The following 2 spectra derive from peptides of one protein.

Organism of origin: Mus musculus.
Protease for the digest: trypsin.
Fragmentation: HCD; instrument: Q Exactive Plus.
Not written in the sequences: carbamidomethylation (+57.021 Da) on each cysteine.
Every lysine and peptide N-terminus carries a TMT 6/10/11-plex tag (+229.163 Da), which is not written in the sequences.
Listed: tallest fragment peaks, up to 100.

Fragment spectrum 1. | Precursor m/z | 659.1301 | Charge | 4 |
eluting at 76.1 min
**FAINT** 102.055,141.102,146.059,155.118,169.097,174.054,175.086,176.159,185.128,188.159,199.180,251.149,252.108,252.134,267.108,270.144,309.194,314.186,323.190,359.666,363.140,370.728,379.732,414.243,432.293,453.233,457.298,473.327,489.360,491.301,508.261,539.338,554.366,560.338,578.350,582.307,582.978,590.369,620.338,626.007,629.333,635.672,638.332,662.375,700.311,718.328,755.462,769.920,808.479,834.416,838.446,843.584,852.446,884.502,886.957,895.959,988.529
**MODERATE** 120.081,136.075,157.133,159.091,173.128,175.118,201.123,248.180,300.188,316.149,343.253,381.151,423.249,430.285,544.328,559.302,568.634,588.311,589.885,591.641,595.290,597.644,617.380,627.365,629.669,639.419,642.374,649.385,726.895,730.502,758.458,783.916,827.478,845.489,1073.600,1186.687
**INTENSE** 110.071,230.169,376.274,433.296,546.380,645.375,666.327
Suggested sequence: LSNTLSLDIHENHSLALLGK
Probability correct: 0.99
Assignments: E immonium at 102.055 | H immonium at 110.071 | LA-CO internal at 157.133 | LS-CO internal at 173.128 | LA internal at 185.128 | LS internal at 201.123 | tag ion at 230.169 | IH internal at 251.149 | NH internal at 252.108 | HE internal at 267.108 | SLD internal at 316.149 | b(1) at 343.253 | HEN-H2O internal at 363.140 | y(1) at 376.274 | HEN internal at 381.151 | b(2) at 430.285 | y(2) at 433.296 | y(7)-NH3^2+ at 457.298 | b(3) at 544.328 | y(3) at 546.380 | b(13)^3+ at 568.634 | b(14)^3+ at 597.644 | a(4) at 617.380 | b(4)-H2O at 627.365 | b(4) at 645.375 | b(10)^2+ at 662.375 | b(11)^2+ at 726.895 | y(5) at 730.502 | b(5) at 758.458 | b(12)^2+ at 783.916 | b(6)-H2O at 827.478 | y(6) at 843.584 | b(6) at 845.489 | b(13)^2+ at 852.446 | b(14)-H2O^2+ at 886.957 | b(14)^2+ at 895.959 | b(8) at 1073.600 | b(9) at 1186.687

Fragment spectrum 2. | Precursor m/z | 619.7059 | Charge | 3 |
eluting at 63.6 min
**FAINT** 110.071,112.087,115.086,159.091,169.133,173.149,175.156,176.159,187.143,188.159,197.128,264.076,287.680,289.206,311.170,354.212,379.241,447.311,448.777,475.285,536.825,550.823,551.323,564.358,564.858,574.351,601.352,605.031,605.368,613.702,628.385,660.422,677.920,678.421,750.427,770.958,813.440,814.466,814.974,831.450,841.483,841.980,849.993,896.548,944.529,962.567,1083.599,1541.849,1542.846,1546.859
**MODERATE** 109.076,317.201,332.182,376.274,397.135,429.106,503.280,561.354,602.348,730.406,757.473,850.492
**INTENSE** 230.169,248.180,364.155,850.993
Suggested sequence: SWVQTLRPVNAK
Probability correct: 0.99
Assignments: R-NH3 immonium at 112.087 | W immonium at 159.091 | tag ion at 230.169 | a(1) at 289.206 | PVN internal at 311.170 | b(1) at 317.201 | y(1) at 376.274 | y(5)^2+ at 379.241 | y(2) at 447.311 | y(6)-NH3^2+ at 448.777 | a(2) at 475.285 | b(2) at 503.280 | b(7)^2+ at 550.823 | b(7)^2+ M+1 at 551.323 | y(3) at 561.354 | y(8)^2+ at 564.358 | y(8)^2+ M+1 at 564.858 | a(3) at 574.351 | b(3) at 602.348 | precursor-H2O^3+ at 613.702 | y(9)^2+ at 628.385 | y(4) at 660.422 | y(10)^2+ at 677.920 | y(10)^2+ M+1 at 678.421 | b(4) at 730.406 | y(5) at 757.473 | y(11)^2+ at 770.958 | b(5)-H2O at 813.440 | b(5) at 831.450 | y(6)-NH3 at 896.548 | b(6) at 944.529

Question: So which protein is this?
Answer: Tripeptidyl-peptidase 2 (Tpp2, Q64514).

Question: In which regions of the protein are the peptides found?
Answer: SWVQTLRPVNAK (792-803), LSNTLSLDIHENHSLALLGK (914-933).

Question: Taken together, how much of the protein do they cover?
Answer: The protein has 1262 residues and they cover 32 of them (3%).